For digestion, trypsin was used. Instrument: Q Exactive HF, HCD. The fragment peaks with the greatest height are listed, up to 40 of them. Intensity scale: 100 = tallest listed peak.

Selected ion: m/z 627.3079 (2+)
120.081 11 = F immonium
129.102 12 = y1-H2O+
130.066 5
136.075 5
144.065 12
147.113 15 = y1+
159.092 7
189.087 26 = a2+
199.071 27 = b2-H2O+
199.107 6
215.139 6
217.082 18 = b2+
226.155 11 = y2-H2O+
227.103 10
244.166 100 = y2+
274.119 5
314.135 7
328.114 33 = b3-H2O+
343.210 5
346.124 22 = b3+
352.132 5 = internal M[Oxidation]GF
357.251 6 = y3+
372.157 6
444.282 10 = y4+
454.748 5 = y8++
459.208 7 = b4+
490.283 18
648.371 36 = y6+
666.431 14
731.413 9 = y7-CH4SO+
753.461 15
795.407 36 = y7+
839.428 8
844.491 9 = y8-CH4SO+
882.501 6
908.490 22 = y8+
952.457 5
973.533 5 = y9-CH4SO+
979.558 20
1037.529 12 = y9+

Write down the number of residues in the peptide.
It has 11 residues.

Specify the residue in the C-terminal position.
Lysine, symbol K.

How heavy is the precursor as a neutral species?
The calculation (m/z − 1.00728) × 2 returns 1252.601 Da.

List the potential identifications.
DTELM[Oxidation]GFSIPK
Reliability: confident
Apparently also in the isolation window: WSPESPLLAPR, 2+, precursor 626.84. Ions: b2+ 274.119, y3+ 343.210, y6+ 666.431, y7+ 753.461, y8+ 882.501, y9+ 979.558